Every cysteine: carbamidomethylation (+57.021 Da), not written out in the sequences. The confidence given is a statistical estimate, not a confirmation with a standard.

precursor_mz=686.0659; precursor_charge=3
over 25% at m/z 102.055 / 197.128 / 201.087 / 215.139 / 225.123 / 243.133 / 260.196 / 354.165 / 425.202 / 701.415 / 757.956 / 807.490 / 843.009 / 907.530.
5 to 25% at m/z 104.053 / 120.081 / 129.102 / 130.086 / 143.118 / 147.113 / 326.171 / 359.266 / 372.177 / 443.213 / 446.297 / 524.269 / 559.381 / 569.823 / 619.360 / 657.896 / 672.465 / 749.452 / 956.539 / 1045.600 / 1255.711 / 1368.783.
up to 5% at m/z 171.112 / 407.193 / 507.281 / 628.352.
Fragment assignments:
ion	m/z
a2	215.139
y14^2+	757.956
b3-18	354.165
y17^2+	907.530
y16^2+	843.009
y15^2+	807.490
y13^2+	701.415
b4-18	425.202
b2-18	225.123
a1	102.055
y2	260.196
b2	243.133
internal EA	201.087
y1	147.113
y4	446.297
y1-18	129.102
y5	559.381
y1-17	130.086
b3	372.177
y6	672.465
b5-18	524.269
b4	443.213
y12^2+	657.896
y3	359.266
Imm-M	104.053
y10	1045.600
internal AV-28	143.118
internal AV	171.112
Candidate: ELEAVLSRLGANMLISVLK [confident]
Error: -0.2 ppm; Intensity explained: 87%; Bond coverage: 13 of 18; Protein: Methionyl-tRNA formyltransferase, mitochondrial (MTFMT, Q96DP5); Species: Homo sapiens

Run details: The sample was prepared from Homo sapiens. Sarkosyl-insoluble pellets dissolved in hexafluoroisopropanol, dried, reduced/alkylated in urea, digested with Lys-C then trypsin, desalted on C18/Poros R3 stage tips; label-free LC-MS/MS on Q Exactive Plus Orbitrap. The protease used was trypsin. Which fragmentation method? HCD.